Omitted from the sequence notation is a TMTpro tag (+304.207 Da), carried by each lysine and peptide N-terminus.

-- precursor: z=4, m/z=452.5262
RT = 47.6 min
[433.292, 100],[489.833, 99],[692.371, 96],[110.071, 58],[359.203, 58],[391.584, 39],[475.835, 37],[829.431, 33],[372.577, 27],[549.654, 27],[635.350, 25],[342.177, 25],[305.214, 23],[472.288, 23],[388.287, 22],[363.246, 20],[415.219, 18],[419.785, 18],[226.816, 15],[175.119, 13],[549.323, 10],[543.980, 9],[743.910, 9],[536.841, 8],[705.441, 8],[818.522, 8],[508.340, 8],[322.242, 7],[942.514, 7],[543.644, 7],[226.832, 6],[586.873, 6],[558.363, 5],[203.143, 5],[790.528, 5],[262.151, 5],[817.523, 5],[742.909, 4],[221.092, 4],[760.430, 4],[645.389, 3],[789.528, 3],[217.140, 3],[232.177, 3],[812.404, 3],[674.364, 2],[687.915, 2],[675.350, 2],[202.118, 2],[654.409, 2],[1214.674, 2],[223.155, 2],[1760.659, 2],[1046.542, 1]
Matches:
1) QKLHGYLPSR, secure
Mods: only the fixed ones; Elemental formula: C70[13C]14H137N19[15N]4O20; Monoisotopic mass: 1806.0761 Da; Share of listed intensity explained: 72%; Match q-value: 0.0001; Order taken from the database: none
Assigned peaks:
[433.292, 100] <b2^2+>,[489.833, 99] <b3^2+>,[692.371, 96] <y6>,[110.071, 58] <H immonium>,[359.203, 58] <y3>,[391.584, 39] <b5^3+>,[475.835, 37] <none>,[829.431, 33] <y7>,[372.577, 27] <b4^3+>,[549.654, 27] <none>,[635.350, 25] <y5>,[342.177, 25] <y3-17>,[305.214, 23] <tag ion>,[472.288, 23] <y4>,[388.287, 22] <none>,[363.246, 20] <none>,[415.219, 18] <y7^2+>,[419.785, 18] <none>,[226.816, 15] <none>,[175.119, 13] <y1>,[549.323, 10] <none>,[543.980, 9] <none>,[743.910, 9] <none>,[536.841, 8] <none>,[705.441, 8] <none>,[818.522, 8] <none>,[508.340, 8] <none>,[322.242, 7] <none>,[942.514, 7] <y8>,[543.644, 7] <none>,[226.832, 6] <none>,[586.873, 6] <b5^2+>,[558.363, 5] <b4^2+>,[203.143, 5] <none>,[790.528, 5] <none>,[262.151, 5] <y2>,[817.523, 5] <none>,[742.909, 4] <none>,[221.092, 4] <int. GY>,[760.430, 4] <none>,[645.389, 3] <none>,[789.528, 3] <none>,[217.140, 3] <none>,[232.177, 3] <none>,[812.404, 3] <y7-17>,[674.364, 2] <y6-18>,[687.915, 2] <y9^2+>,[675.350, 2] <y6-17>,[202.118, 2] <none>,[654.409, 2] <none>,[1214.674, 2] <none>,[223.155, 2] <none>,[1760.659, 2] <none>,[1046.542, 1] <none>

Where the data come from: For digestion, trypsin was used. Instrument for these spectra: Orbitrap Fusion Lumos.